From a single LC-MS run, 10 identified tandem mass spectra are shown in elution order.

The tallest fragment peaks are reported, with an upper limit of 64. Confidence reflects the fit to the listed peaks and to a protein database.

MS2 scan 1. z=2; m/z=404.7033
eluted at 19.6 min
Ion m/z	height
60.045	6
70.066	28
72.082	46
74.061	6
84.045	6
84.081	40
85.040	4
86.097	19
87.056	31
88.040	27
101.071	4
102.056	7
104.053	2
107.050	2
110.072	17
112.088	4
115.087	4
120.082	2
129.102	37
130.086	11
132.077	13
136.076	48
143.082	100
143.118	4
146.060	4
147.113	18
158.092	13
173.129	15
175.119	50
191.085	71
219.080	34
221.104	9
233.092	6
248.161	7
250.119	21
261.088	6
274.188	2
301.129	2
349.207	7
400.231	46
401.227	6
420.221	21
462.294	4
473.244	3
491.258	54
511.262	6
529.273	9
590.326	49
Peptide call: SMVASGTR
Certainty: near certain
Other candidates: none found
Explained peaks: 60.045 -> a_1+, 72.082 -> V immonium, 74.061 -> T immonium, 104.053 -> M immonium, 112.088 -> R-NH3 immonium, 158.092 -> y_1-NH3+, 175.119 -> y_1+, 191.085 -> a_2+, 219.080 -> b_2+, 420.221 -> y_4+, 473.244 -> y_5-H2O+, 491.258 -> y_5+, 590.326 -> y_6+

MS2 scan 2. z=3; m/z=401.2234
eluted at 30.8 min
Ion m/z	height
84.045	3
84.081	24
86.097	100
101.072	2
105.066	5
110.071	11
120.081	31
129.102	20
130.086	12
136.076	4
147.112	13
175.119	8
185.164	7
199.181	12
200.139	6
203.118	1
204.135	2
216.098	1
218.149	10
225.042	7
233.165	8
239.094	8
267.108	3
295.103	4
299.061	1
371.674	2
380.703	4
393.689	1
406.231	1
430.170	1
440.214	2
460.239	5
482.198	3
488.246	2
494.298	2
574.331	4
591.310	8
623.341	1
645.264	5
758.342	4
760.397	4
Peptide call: IISQHEYIAK
Certainty: near certain
Other candidates: none found
Explained peaks: 84.045 -> E-H2O immonium, 84.081 -> K-NH3 immonium, 86.097 -> L/I immonium, 101.072 -> Q immonium, 110.071 -> H immonium, 129.102 -> y_1-H2O+, 130.086 -> y_1-NH3+, 136.076 -> Y immonium, 147.112 -> y_1+, 199.181 -> a_2+, 200.139 -> y_2-H2O+, 216.098 -> internal SQ, 218.149 -> y_2+, 267.108 -> internal HE, 380.703 -> y_6++, 430.170 -> internal HEY, 482.198 -> internal SQHE, 488.246 -> y_8++, 494.298 -> y_4+, 623.341 -> y_5+, 760.397 -> y_6+

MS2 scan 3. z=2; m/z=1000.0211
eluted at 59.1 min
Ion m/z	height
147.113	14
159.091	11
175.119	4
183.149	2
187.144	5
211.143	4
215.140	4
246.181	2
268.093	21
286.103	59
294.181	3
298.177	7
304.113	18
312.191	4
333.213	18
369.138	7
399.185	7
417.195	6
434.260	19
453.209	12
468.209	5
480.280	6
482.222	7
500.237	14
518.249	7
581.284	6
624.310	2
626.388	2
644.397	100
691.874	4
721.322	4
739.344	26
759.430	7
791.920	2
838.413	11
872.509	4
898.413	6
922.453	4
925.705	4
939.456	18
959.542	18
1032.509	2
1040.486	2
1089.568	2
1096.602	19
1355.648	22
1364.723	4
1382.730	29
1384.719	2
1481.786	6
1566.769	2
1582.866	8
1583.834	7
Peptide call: DSTITVGTQHSLDPLTSVK
Certainty: near certain
Other candidates: none found
Explained peaks: 147.113 -> y_1+, 183.149 -> internal PL-CO, 187.144 -> internal TI-CO, 211.143 -> internal PL, 215.140 -> internal TI, 246.181 -> y_2+, 286.103 -> b_3-H2O+, 294.181 -> internal PLT-H2O, 304.113 -> b_3+, 312.191 -> internal PLT, 333.213 -> y_3+, 399.185 -> b_4-H2O+, 417.195 -> b_4+, 434.260 -> y_4+, 453.209 -> internal HSLD, 480.280 -> y_9++, 500.237 -> b_5-H2O+, 518.249 -> b_5+, 626.388 -> y_6-H2O+, 644.397 -> y_6+, 691.874 -> y_13++, 759.430 -> y_7+, 791.920 -> y_15++, 872.509 -> y_8+, 959.542 -> y_9+, 1040.486 -> b_10+, 1096.602 -> y_10+, 1355.648 -> b_13+, 1364.723 -> y_13-H2O+, 1382.730 -> y_13+, 1481.786 -> y_14+, 1582.866 -> y_15+

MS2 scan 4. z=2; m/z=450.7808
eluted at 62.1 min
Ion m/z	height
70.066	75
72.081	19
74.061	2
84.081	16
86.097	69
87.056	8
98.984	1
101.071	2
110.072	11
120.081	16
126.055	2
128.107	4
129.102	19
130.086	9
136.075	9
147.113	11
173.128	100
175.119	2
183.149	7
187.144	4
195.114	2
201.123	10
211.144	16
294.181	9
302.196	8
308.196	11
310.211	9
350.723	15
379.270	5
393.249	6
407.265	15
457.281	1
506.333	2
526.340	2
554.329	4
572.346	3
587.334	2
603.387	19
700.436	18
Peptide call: SLPPLVFK
Certainty: near certain
Other candidates: none found
Explained peaks: 70.066 -> P immonium, 72.081 -> V immonium, 84.081 -> K-NH3 immonium, 86.097 -> L/I immonium, 120.081 -> F immonium, 129.102 -> y_1-H2O+, 130.086 -> y_1-NH3+, 147.113 -> y_1+, 173.128 -> a_2+, 183.149 -> internal LP-CO, 195.114 -> internal PP, 201.123 -> b_2+, 211.144 -> internal LP, 294.181 -> y_2+, 302.196 -> y_5++, 308.196 -> internal LPP, 310.211 -> internal PLV, 350.723 -> y_6++, 393.249 -> y_3+, 407.265 -> y_7++, 457.281 -> internal PLVF, 506.333 -> y_4+, 603.387 -> y_5+, 700.436 -> y_6+

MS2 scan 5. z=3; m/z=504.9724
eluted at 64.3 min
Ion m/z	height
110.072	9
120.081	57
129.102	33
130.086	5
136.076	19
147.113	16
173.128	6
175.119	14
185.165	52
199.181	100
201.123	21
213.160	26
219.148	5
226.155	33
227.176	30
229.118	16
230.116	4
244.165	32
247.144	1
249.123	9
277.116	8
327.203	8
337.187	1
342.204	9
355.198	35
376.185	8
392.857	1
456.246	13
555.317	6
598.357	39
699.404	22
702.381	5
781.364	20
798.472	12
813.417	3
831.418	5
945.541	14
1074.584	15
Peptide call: IIIVEFVTPKEPK
Certainty: near certain
Other candidates: none found
Explained peaks: 120.081 -> F immonium, 129.102 -> y_1-H2O+, 130.086 -> y_1-NH3+, 147.113 -> y_1+, 173.128 -> internal VT-CO, 185.165 -> internal IV-CO, 199.181 -> a_2+, 201.123 -> internal VT, 213.160 -> internal IV, 219.148 -> internal FV-CO, 226.155 -> y_2-H2O+, 227.176 -> b_2+, 229.118 -> internal VE, 244.165 -> y_2+, 247.144 -> internal FV, 249.123 -> internal EF-CO, 277.116 -> internal EF, 327.203 -> internal TPK, 342.204 -> internal IVE, 355.198 -> y_3-H2O+, 376.185 -> internal VEF, 456.246 -> internal TPKE, 598.357 -> y_5+, 699.404 -> y_6+, 798.472 -> y_7+, 945.541 -> y_8+, 1074.584 -> y_9+

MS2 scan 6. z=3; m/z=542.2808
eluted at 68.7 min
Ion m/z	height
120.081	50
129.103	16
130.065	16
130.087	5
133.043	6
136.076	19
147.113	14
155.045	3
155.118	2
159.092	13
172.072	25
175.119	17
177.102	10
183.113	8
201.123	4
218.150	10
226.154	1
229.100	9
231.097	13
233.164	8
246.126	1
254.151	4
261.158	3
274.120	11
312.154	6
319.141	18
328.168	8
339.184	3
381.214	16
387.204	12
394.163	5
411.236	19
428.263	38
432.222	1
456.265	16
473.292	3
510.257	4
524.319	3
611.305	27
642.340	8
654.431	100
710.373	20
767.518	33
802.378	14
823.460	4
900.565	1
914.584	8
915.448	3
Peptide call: KPMVWC[Carbamidomethyl]IVTEYAK
Certainty: near certain
Other candidates: none found
Explained peaks: 129.103 -> y_1-H2O+, 130.087 -> y_1-NH3+, 133.043 -> C(cam) immonium, 136.076 -> Y immonium, 147.113 -> y_1+, 159.092 -> W immonium, 201.123 -> y_2-NH3+, 218.150 -> y_2+, 226.154 -> b_2+, 328.168 -> internal PMV, 339.184 -> b_3-H2O+, 381.214 -> y_3+, 394.163 -> internal TEY, 456.265 -> b_4+, 510.257 -> y_4+, 611.305 -> y_5+, 642.340 -> b_5+, 710.373 -> y_6+, 802.378 -> b_6+, 823.460 -> y_7+

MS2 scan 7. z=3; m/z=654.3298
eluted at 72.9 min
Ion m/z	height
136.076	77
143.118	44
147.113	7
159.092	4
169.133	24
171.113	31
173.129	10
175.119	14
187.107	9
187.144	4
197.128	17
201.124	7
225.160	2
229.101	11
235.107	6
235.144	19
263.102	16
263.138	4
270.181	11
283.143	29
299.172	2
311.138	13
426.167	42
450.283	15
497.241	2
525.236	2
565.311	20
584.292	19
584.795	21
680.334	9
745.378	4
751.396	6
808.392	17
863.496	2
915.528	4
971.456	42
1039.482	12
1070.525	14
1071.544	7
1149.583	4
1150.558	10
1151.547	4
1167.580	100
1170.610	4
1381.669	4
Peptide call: GLVYFDVPVYQDDRFK
Certainty: near certain
Other candidates: none found
Explained peaks: 136.076 -> Y immonium, 143.118 -> a_2+, 147.113 -> y_1+, 169.133 -> internal VP-CO, 171.113 -> b_2+, 197.128 -> internal VP, 235.107 -> internal FD-CO, 235.144 -> internal VY-CO, 263.102 -> internal FD, 263.138 -> internal VY, 270.181 -> b_3+, 283.143 -> internal YF-CO, 311.138 -> internal YF, 426.167 -> internal YFD, 450.283 -> y_3+, 525.236 -> internal VYFD, 565.311 -> y_4+, 584.292 -> y_9++, 584.795 -> y_9++ isotope, 680.334 -> y_5+, 808.392 -> y_6+, 971.456 -> y_7+, 1070.525 -> y_8+, 1149.583 -> y_9-H2O+, 1150.558 -> y_9-NH3+, 1167.580 -> y_9+, 1381.669 -> y_11+

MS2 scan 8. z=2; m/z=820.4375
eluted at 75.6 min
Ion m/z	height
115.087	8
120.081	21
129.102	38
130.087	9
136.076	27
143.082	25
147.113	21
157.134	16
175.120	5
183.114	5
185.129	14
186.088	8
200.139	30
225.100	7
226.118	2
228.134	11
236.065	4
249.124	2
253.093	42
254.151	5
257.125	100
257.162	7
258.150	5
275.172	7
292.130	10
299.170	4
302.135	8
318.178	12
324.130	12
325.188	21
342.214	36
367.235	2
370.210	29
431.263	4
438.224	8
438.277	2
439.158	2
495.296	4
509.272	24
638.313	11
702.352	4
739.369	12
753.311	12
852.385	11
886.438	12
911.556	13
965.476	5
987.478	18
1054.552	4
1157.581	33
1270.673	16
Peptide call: AANILGLTFTEAYQK
Certainty: near certain
Other candidates: none found
Explained peaks: 115.087 -> a_2+, 120.081 -> F immonium, 129.102 -> y_1-H2O+, 130.087 -> y_1-NH3+, 136.076 -> Y immonium, 143.082 -> b_2+, 147.113 -> y_1+, 186.088 -> internal AN, 200.139 -> internal NI-CO, 228.134 -> internal NI, 249.124 -> internal TF, 257.125 -> b_3+, 257.162 -> y_2-H2O+, 275.172 -> y_2+, 292.130 -> internal YQ, 299.170 -> internal ANI, 302.135 -> internal TEA, 342.214 -> a_4+, 370.210 -> b_4+, 509.272 -> y_4+, 638.313 -> y_5+, 739.369 -> y_6+, 886.438 -> y_7+, 987.478 -> y_8+, 1157.581 -> y_10+, 1270.673 -> y_11+

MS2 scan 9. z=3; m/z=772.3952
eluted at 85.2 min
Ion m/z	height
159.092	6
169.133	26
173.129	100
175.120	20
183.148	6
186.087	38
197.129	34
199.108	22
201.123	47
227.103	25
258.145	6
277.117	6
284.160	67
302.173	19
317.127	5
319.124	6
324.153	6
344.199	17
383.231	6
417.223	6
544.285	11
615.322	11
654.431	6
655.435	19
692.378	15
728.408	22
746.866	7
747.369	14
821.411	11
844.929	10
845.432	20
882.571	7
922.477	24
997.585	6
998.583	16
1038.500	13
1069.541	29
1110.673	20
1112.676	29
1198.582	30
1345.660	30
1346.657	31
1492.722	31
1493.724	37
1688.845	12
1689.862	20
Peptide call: SITVPEPVFFEFTEFKGNAR
Certainty: near certain
Other candidates: none found
Explained peaks: 169.133 -> internal VP-CO, 173.129 -> a_2+, 175.120 -> y_1+, 186.087 -> internal NA, 197.129 -> internal VP, 199.108 -> internal PE-CO, 201.123 -> b_2+, 227.103 -> internal PE, 277.117 -> internal FE, 284.160 -> b_3-H2O+, 302.173 -> b_3+, 344.199 -> internal PVF, 383.231 -> b_4-H2O+, 417.223 -> y_4+, 692.378 -> y_6+, 746.866 -> y_12++, 844.929 -> y_14++, 845.432 -> y_14++ isotope, 922.477 -> y_8+, 1069.541 -> y_9+, 1198.582 -> y_10+, 1345.660 -> y_11+, 1346.657 -> y_11+ isotope, 1492.722 -> y_12+, 1493.724 -> y_12+ isotope, 1688.845 -> y_14+, 1689.862 -> y_14+ isotope

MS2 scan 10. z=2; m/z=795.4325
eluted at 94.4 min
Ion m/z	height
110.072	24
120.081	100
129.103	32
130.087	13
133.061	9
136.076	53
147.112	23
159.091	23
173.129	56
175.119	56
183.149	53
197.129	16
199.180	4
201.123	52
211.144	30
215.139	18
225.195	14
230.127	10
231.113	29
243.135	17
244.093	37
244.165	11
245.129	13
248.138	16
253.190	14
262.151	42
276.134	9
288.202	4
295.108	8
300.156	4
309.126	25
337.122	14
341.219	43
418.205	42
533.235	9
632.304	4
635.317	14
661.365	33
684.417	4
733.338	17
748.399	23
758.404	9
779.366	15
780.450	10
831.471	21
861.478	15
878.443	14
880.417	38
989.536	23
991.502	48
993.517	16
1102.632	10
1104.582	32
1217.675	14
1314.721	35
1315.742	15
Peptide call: SLATDLQLLSMELR
Certainty: near certain
Other candidates: none found
Explained peaks: 173.129 -> a_2+, 175.119 -> y_1+, 201.123 -> b_2+, 244.165 -> a_3+, 288.202 -> y_2+, 635.317 -> y_5+, 748.399 -> y_6+, 861.478 -> y_7+, 989.536 -> y_8+, 1102.632 -> y_9+

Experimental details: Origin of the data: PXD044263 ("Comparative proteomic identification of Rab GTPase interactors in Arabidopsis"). The sample is from Arabidopsis thaliana. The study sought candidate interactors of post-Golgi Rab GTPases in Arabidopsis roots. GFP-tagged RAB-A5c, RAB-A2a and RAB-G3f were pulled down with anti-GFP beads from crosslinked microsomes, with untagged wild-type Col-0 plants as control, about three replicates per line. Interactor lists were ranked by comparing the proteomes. Recorded for this sample: strain: Col-0; material: roots; treatment: naphthyl acetic acid; dose: 5 µM; time: 3 days after treatment (17 days growth); medium: 0.3x Murashige and Skoog, 1% sucrose, liquid; extract: anti-GFP co-immunoprecipitation of crosslinked microsomes. Enzymatic digestion was performed using trypsin. MS used: Q Exactive.